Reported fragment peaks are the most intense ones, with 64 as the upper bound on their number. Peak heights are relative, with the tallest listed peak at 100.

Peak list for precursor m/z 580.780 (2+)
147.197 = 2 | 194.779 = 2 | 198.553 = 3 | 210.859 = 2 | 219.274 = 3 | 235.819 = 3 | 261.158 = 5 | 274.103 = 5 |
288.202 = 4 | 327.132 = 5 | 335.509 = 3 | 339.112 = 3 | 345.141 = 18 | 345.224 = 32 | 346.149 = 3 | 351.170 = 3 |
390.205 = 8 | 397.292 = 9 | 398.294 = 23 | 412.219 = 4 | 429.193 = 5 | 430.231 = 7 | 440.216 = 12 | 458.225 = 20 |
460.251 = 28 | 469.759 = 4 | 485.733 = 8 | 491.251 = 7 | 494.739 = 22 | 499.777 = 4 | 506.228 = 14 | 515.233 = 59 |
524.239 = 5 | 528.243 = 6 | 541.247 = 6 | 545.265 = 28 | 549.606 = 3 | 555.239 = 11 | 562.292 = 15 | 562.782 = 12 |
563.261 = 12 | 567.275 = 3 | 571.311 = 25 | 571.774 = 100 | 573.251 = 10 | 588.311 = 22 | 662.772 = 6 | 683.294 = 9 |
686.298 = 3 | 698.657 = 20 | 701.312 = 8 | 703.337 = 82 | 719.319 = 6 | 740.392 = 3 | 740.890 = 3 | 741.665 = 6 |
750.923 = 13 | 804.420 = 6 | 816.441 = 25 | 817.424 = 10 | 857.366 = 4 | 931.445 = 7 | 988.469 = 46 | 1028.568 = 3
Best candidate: ATGDLDQDGRI
Conf.: secure, 99%
Modifications: none; Formula: C46H77N15O20; Calculated monoisotopic mass: 1159.5469 Da; Bonds covered: 10 of 10; From protein: Plastin-2 (LCP1, P13796); Location: 59-69; Protein's organism: Homo sapiens; Neutral mass: 1159.545 Da; Order not shown by the fragments: none
Peak identities:
| m/z | ion |
|---|---|
| 274.103 | int(TGD) |
| 288.202 | y2 |
| 327.132 | b4-H2O |
| 345.141 | b4 |
| 345.224 | y3 |
| 430.231 | a5 |
| 440.216 | b5-H2O |
| 458.225 | b5 |
| 460.251 | y4 |
| 485.733 | y9-H2O++ |
| 494.739 | y9++ |
| 506.228 | b10-H2O++ |
| 515.233 | b10++ |
| 545.265 | y10++ |
| 555.239 | b6-H2O |
| 571.774 | parent-H2O++ |
| 573.251 | b6 |
| 588.311 | y5 |
| 683.294 | b7-H2O |
| 701.312 | b7 |
| 703.337 | y6 |
| 931.445 | y8 |
| 988.469 | y9 |

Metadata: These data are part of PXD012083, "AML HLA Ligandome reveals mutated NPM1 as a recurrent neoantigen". The material is from Homo sapiens. Cell lysis, HLA class I capture with W6/32 or HLA-DR capture with L243 on Protein A Sepharose, acetic acid elution, MWCO filtration, C18 StageTip desalting; nanoLC-MS/MS on in-house C18 columns, Orbitrap Elite (patients) or Fusion Lumos (cell lines). The sample: material: peripheral blood mononuclear cells; clinical group: acute myeloid leukemia; extract: HLA-bound peptides (immunoprecipitation). The peptides were not produced by a protease digestion step. The fragmentation method was CID.